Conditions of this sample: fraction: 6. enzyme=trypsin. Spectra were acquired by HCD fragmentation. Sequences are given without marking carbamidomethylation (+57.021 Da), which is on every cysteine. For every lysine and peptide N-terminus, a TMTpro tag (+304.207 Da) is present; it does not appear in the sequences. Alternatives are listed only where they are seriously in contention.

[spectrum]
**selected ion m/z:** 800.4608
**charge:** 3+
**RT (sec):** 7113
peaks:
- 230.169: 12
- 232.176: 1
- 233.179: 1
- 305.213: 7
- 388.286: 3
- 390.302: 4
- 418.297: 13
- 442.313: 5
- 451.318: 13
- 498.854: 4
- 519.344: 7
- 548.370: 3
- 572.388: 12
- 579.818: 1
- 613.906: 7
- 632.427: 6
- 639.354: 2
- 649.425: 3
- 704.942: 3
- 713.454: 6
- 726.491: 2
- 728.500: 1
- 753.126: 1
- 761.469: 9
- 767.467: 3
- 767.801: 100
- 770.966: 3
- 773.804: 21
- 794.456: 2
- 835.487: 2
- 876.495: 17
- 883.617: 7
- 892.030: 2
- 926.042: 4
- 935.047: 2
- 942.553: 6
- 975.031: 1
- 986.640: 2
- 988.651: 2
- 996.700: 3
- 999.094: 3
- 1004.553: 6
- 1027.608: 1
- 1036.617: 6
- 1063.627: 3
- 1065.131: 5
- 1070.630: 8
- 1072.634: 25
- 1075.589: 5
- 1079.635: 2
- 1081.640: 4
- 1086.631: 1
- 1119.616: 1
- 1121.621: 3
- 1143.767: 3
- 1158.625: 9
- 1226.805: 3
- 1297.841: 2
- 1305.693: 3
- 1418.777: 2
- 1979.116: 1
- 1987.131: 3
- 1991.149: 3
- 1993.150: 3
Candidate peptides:
1. LTLEDQAT[Phospho]FIKK, probability 0.99
Mods: phosphorylation on T8
Elemental formula: C88[13C]21H183N18[15N]6O32P
Monoisotopic mass: 2398.3694 Da
Precursor mass error: -3.7 ppm
Cleavages seen: 11 of 11
Neutral mass: 2398.361 Da
Order not fixed by the main ion series: none
Ions assigned: y1 451.32, y2 883.62, y2^2 442.31, y3 996.70, y3^2 498.85, y4 1143.77, y4^2 572.39, b1 418.30, b2 519.34, b3 632.43, b4 761.47, b5 876.50, b6 1004.55, b7 1075.59, b11^2 975.03, y5-H3PO4 1226.81, y5-H3PO4^2 613.91, y6-H3PO4 1297.84, y6-H3PO4^2 649.43, y7-H3PO4^2 713.45, y8-H3PO4^2 770.97, y9-H3PO4^2 835.49, y10-H3PO4^2 892.03, y11-H3PO4^2 942.55, b8-H3PO4 1158.63, b9-H3PO4 1305.69, b10-H3PO4 1418.78, b11-H3PO4^2 926.04, a1 390.30, parent-H3PO4^3 767.80, parent-H2O^3 794.46, intact tag 305.21